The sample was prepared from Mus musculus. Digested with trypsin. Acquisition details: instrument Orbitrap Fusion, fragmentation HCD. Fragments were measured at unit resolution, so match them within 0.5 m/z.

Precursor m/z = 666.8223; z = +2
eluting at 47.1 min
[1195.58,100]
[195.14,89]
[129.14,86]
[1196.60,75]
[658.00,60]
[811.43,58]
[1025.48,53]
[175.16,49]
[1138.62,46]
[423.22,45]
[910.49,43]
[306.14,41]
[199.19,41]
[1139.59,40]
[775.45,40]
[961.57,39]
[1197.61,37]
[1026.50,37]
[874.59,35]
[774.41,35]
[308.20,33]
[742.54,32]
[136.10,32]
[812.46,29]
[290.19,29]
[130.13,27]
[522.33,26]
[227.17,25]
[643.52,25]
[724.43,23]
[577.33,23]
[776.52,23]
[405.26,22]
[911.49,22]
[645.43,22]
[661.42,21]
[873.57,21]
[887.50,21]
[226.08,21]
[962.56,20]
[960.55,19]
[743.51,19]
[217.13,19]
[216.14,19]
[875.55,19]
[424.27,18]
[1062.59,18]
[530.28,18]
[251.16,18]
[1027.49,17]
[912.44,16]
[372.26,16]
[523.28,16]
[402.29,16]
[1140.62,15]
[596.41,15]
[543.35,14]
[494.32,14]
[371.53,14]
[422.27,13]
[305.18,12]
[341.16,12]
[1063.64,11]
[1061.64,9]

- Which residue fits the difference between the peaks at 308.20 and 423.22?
  The separation is 115.02, consistent with aspartate (D) at residue mass 115.03.

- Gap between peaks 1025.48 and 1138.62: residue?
  Measured gap 113.14 versus residue mass 113.08: a match to leucine or isoleucine (L/I).

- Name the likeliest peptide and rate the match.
  HGLDVSACEVFR
Confidence: 0.99

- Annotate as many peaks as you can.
  y1 (175.16), b2 (195.14), b3-H2O (290.19), y2-NH3 or b6++ (305.18), b3 (308.20), b4-H2O (405.26), b4 (423.22), a5 (494.32), b5 (522.33), precursor-H2O++ (658.00), y6 (724.43), y7 (811.43), y7 13C (812.46), y8 (910.49), y8 13C (911.49), b9 (912.44), y9 (1025.48), y9 13C (1026.50), y10 (1138.62), y10 13C (1139.59), y11 (1195.58), y11 13C (1196.60)

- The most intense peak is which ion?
  The ion observed at m/z 1195.58 is y11. It represents the last 11 residues (GLDVSACEVFR), charge 1+.

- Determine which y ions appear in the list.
  y1, y6, y7, y8, y9, y10 and y11.

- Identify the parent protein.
  Coronin-2B (Coro2b, Q8BH44), residues 328 to 339.

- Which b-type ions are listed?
  b2, b3, b4, b5 and b9.